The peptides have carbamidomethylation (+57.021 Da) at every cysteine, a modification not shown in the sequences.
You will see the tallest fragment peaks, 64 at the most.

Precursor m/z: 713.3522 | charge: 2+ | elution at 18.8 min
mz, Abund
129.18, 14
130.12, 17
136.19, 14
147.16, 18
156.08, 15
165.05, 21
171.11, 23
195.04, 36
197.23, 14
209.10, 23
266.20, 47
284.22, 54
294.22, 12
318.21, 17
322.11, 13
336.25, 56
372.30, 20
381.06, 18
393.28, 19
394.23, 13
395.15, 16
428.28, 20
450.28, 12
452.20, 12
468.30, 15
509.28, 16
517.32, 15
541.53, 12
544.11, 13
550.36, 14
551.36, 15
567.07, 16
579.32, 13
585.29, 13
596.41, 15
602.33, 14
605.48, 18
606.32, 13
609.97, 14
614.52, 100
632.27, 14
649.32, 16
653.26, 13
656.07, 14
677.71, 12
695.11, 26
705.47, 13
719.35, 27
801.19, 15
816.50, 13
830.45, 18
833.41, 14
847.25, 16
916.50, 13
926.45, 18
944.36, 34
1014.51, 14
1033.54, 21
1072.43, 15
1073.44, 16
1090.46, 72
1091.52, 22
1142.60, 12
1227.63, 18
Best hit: VVHGWQSGYQHK
Estimated probability: 0.99
Modified residues: none
Formula: C65H92N20O17
Calculated mass: 1424.6949 Da
Bond coverage: 9 of 11
Protein: Small integral membrane protein 29 (SMIM29, Q86T20)
Location: 82-93
Taxon: Homo sapiens
Stretches of unproven order: G8-Y9
Annotation:
mz,ion
614.52,y10 2+
1090.46,y9
336.25,b3
284.22,y2
266.20,y2-H2O
719.35,y6
171.11,a2
1091.52,y9 isotope
1033.54,y8
393.28,b4
147.16,y1
830.45,y7-NH3
1227.63,y10
318.21,b3-H2O
130.12,y1-NH3
517.32,y8 2+
551.36,a5
129.18,y1-H2O
1014.51,b9
632.27,y5
833.41,b8-H2O
136.19,Y immonium
579.32,b5
1142.60,b10

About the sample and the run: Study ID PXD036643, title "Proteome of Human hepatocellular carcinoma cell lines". The sample analysed here came from Homo sapiens. The sample: run type: fraction series; strain: HCCLM3; material: cultured cells; health: hepatocellular carcinoma; medium: DMEM with 10% fetal bovine serum; extract: whole-cell lysate tryptic peptides, high-pH reversed-phase fractionated; fraction: 5. The proteins underwent trypsin digestion. Mass spectrometer: Q Exactive HF. Fragmentation method: HCD. MS2 resolution: low (0.5 m/z tolerance).